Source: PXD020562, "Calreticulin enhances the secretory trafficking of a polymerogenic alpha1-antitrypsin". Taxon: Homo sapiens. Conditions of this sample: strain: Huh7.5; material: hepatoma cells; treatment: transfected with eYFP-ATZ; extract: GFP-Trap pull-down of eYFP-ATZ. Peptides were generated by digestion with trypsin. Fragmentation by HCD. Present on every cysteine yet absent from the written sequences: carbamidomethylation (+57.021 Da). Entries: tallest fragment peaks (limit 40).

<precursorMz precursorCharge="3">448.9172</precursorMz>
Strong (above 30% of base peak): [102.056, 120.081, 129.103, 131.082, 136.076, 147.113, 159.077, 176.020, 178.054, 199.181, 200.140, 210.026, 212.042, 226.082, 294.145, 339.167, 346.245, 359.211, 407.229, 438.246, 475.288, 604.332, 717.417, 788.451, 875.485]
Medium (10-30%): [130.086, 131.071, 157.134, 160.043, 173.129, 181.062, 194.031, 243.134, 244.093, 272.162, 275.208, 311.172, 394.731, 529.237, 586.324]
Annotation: {"y1 +K": 147.113, "y2 +K": 275.208, "y3 +A": 346.245, "y4 +E": 475.288, "y5 +E": 604.332, "y6 +L": 717.417, "y6++": 359.211, "y7 +A": 788.451, "y7++": 394.731, "y8 +S": 875.485, "y8++": 438.246, "b2 +EN": 244.093, "y1-H2O": 129.103, "y1-NH3": 130.086, "y5-H2O": 586.324, "b2-H2O": 226.082, "b3-H2O": 339.167, "a1": 102.056, "SA-CO internal": 131.082, "SA internal": 159.077, "AK internal": 200.140, "LE internal": 243.134, "ISA internal": 272.162}
Candidates:
1. ENLISALEEAKK (0.99)
PTMs: none | Molecular formula: C58H101N15O21 | Calculated mass: 1343.7296 Da | Mass error: +0.1 ppm | Share of listed intensity explained: 62% | Protein's organism: Homo sapiens | Precursor neutral mass: 1343.730 Da